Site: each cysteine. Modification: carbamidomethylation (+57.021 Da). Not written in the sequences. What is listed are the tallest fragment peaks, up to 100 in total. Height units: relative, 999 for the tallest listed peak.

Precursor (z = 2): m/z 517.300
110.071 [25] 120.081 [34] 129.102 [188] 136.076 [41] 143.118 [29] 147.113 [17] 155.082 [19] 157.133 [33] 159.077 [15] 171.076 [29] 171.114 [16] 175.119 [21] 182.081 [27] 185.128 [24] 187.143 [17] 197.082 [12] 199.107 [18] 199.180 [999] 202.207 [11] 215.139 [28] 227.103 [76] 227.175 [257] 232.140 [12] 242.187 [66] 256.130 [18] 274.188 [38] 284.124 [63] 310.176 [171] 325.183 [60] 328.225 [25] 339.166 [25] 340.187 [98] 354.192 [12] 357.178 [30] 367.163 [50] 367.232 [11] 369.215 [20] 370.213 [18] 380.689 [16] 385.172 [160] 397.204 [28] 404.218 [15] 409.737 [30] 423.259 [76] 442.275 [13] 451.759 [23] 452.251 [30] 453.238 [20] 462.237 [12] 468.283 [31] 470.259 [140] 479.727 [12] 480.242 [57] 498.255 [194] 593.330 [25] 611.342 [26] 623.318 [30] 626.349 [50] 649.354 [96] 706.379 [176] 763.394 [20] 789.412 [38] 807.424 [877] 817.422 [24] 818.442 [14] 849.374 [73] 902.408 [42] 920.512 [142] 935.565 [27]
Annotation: 182.081 = y1 | 310.176 = y2 | 423.259 = y3 | 649.354 = y5 | 325.183 = y5^2 | 706.379 = y6 | 807.424 = y7 | 404.218 = y7^2 | 920.512 = y8 | 227.175 = b2 | 328.225 = b3 | 611.342 = b6 | 789.412 = y7-18 | 451.759 = y8-18^2 | 452.251 = y8-17^2 | 367.232 = b4-18 | 593.330 = b6-18 | 199.180 = a2 | 155.082 = internal-GP | 159.077 = internal-TG | 187.143 = internal-IT-28 | 199.107 = internal-PE-28 | 215.139 = internal-IT | 227.103 = internal-PE | 242.187 = internal-IK | 256.130 = internal-TGP | 284.124 = internal-GPE | 340.187 = internal-PEI | 369.215 = internal-ITGP | 385.172 = internal-TGPE | 468.283 = internal-PEIK | 136.076 = immonium Y
Best hit: IITGPEIKY
Match probability: 0.99
Molecular formula: C49H80N10O14
Calculated monoisotopic mass: 1032.5855 Da
Bonds covered: 7 of 8
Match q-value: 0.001
Observed mass: 1032.585 Da
Cleavage: one end was not made by the enzyme

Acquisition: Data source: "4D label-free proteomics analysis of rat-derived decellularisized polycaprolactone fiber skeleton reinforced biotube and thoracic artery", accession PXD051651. Species: Rattus norvegicus. Proteolysis was carried out with trypsin. Acquisition details: instrument Orbitrap Fusion, fragmentation HCD.